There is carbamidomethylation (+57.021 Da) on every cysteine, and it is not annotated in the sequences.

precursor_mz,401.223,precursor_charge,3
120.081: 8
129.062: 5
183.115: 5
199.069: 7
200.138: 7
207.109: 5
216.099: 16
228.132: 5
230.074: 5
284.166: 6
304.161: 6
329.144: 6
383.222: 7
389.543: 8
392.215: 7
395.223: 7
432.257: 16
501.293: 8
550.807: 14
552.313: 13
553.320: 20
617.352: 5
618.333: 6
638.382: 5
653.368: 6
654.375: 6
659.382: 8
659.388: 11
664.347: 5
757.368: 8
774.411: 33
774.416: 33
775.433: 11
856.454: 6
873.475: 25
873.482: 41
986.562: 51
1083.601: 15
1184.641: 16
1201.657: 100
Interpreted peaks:
199.069 → b2-NH3
216.099 → b2
304.161 → y2
329.144 → internal VDN
395.223 → precursor-H2O+++
432.257 → y3
550.807 → y9++
659.382 → y5
774.411 → y6
856.454 → y7-NH3
873.482 → y7
986.562 → y8
1201.657 → precursor
Likeliest peptide: TNIVDNLKER (near certain, 99%)
PTMs: none
Monoisotopic mass: 1200.6463 Da
Intensity explained: 55%

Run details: The analysed material came from Sus scrofa domesticus. Sample conditions: material: spermatozoa. The proteins were cleaved with trypsin. MS instrument: TripleTOF 5600.